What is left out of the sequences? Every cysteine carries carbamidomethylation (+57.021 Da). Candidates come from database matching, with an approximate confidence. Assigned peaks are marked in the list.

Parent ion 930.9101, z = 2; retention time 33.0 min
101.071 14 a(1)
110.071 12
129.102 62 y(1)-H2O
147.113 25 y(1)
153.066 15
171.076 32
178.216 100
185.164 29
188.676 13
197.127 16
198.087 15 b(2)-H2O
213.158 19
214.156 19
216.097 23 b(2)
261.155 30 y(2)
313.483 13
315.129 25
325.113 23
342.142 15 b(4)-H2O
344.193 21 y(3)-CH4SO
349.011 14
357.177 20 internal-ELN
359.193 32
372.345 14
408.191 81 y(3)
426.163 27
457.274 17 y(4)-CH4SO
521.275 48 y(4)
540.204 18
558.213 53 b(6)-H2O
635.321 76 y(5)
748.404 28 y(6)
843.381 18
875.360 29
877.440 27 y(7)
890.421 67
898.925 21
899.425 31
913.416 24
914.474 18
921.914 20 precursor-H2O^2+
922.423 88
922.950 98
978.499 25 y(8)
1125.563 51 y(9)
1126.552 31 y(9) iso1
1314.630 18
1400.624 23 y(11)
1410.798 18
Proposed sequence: QSGSTDCFTELNIM(ox)NK
Probability correct: 99%
Next best: none found
Chemical formula: C75H121N21O30S2
Calculated monoisotopic mass: 1859.8030 Da
Mass error: +1.4 ppm
Matched intensity: 45%
Backbone bonds with an ion: 11 of 15

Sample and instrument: Instrument and fragmentation method: Orbitrap Fusion ETD, HCD. No biological sample was used; the peptides were synthesised.